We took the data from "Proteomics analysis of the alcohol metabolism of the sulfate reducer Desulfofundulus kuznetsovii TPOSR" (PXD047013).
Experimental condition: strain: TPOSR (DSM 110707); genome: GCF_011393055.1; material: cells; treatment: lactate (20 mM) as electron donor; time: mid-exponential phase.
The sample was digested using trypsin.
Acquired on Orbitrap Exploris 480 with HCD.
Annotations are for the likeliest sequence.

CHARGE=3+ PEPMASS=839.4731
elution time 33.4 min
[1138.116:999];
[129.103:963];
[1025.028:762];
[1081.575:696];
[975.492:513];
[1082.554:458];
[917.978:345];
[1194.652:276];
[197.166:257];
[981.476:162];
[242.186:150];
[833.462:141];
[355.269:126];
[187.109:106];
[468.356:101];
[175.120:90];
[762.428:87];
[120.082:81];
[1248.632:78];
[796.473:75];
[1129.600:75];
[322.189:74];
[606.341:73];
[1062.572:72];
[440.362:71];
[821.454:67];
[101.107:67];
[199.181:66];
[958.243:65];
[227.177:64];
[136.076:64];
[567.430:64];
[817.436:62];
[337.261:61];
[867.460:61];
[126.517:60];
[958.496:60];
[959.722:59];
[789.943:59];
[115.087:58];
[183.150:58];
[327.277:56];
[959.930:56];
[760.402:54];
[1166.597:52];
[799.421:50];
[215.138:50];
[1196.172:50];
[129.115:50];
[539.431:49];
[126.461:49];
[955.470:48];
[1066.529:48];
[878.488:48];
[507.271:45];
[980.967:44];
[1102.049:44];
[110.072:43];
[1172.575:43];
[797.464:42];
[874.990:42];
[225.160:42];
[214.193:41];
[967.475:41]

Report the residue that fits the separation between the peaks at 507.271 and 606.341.
The gap equals 99.070 and corresponds to valine (V), which has a residue mass of 99.068.

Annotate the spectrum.
101.107 is a1, 120.082 is immonium F, 129.115 is immonium R, 175.120 is y1, 199.181 is int II-28, 214.193 is a2, 215.138 is int TL, 225.160 is b2-17, 227.177 is int II, 242.186 is b2, 327.277 is a3, 337.261 is b3-18, 355.269 is b3, 440.362 is a4, 468.356 is b4, 507.271 is y4, 539.431 is a5, 567.430 is b5, 606.341 is y5, 762.428 is y7, 833.462 is y8, 867.460 is y16^2+, 917.978 is y17^2+, 975.492 is y18^2+, 1025.028 is y19^2+, 1062.572 is y10, 1081.575 is y20^2+, 1129.600 is y21-17^2+, 1138.116 is y21^2+, 1194.652 is y22^2+, 1248.632 is y12

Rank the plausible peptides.
KIIIVDTTLRDGEQTAGVVFANR, near certain

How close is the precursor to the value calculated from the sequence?
We calculate m/z 839.4659, so the error is +8.6 ppm.

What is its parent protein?
Homocitrate synthase (nifV, A0A6N7IQ17, Desulfofundulus thermobenzoicus), residues 12 to 34.

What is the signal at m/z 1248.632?
The peak at m/z 1248.632 is y12: the last 12 residues (GEQTAGVVFANR), charge 1+.